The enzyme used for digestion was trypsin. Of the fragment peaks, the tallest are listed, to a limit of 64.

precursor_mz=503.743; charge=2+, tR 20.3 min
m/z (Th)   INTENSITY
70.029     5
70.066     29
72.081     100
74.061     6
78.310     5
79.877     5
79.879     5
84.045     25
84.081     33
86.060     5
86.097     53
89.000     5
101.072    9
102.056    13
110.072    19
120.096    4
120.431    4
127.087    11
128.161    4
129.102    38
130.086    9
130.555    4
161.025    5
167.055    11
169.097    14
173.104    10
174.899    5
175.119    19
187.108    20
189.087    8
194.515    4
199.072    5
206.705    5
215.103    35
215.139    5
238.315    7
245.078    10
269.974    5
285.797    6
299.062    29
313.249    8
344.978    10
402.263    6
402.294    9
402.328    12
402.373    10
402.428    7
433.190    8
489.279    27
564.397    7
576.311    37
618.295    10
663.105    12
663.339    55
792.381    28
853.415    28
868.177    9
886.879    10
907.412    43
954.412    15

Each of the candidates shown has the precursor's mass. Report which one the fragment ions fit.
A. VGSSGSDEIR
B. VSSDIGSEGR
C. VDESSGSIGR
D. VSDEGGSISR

VDESSGSIGR, listed as C. Matched b and y ions stand at 2 for A, 3 for B, 7 for C and 4 for D.

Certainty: confident
Annotation:
ion	m/z
y1	175.119
y5	489.279
y6	576.311
y7	663.339
y8	792.381
y9	907.412
b2	215.103
a2	187.108
internal-DE	245.078
imm(V)	72.081
imm(E-H2O)	84.045
imm(L/I)	86.097
imm(E)	102.056